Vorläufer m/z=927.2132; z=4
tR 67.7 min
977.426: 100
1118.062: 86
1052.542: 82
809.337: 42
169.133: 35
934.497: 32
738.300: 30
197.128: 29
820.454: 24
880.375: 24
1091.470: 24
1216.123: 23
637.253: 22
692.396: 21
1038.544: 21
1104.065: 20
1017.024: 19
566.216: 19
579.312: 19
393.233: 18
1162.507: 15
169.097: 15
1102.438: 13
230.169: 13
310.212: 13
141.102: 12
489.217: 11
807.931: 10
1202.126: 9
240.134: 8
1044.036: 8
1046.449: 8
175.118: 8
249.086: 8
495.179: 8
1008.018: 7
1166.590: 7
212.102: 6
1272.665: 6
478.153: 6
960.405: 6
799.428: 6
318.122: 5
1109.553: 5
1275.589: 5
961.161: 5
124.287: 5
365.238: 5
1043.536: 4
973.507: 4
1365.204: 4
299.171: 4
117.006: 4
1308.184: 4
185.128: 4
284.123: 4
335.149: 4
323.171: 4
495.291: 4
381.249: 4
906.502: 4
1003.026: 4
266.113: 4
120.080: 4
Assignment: [TMT6plex]-YWLQNPGELQRPSFSAMPVLANPAATAAC[Carbamidomethyl]C[Carbamidomethyl]R - secure, 99%
Mods: a TMT 6/10/11-plex tag on the N-terminus, carbamidomethylation on C29 and carbamidomethylation on C30 | Molecular formula: C160[13C]4H254N45[15N]O46S3 | Calculated monoisotopic mass: 3704.8217 Da | Error: +0.5 ppm | Share of listed intensity explained: 89% | Bond coverage: 23 of 30 | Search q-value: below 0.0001 | Source protein: N-acyl-aromatic-L-amino acid amidohydrolase (carboxylate-forming) (Acy3, Q91XE4) | Location: 33-63 | Protein's organism: Mus musculus | Neutral mass: 3704.824 Da
What each peak is:
120.080  immonium F
141.102  PA-CO internal
169.097  PA internal
169.133  PV-CO internal
175.118  y1
185.128  LA internal
197.128  PV internal
212.102  NP internal
230.169  cleaved tag
240.134  PAA internal
266.113  PGE-H2O internal
284.123  PGE internal
299.171  LAN internal
310.212  PVL internal
318.122  y2-NH3
335.149  y2
365.238  a1
381.249  PVLA internal
393.233  b1
478.153  y3-NH3
489.217  y9++
495.179  y3
495.291  PVLAN internal
566.216  y4
579.312  b2
637.253  y5
692.396  b3
738.300  y6
807.931  b11++
809.337  y7
820.454  b4
880.375  y8
906.502  a5
934.497  b5
960.405  y9-NH3
973.507  b14++
977.426  y9
1008.018  b15-H2O++
1017.024  b15++
1043.536  b16-H2O++
1044.036  b16-NH3++
1052.542  b16++
1091.470  y10
1109.553  b17-NH3++
1118.062  b17++
1162.507  y11
1166.590  b18++
1216.123  b19++
1272.665  b20++
1275.589  y12
1308.184  b21++
1365.204  b22++

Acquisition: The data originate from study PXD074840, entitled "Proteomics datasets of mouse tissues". The sample is from Mus musculus. Recorded for this sample: strain: C57BL/6N; sex: male and female mixed in TMT set. Protein cleavage by trypsin. Mass spectrometer Orbitrap Exploris 240, fragmentation HCD.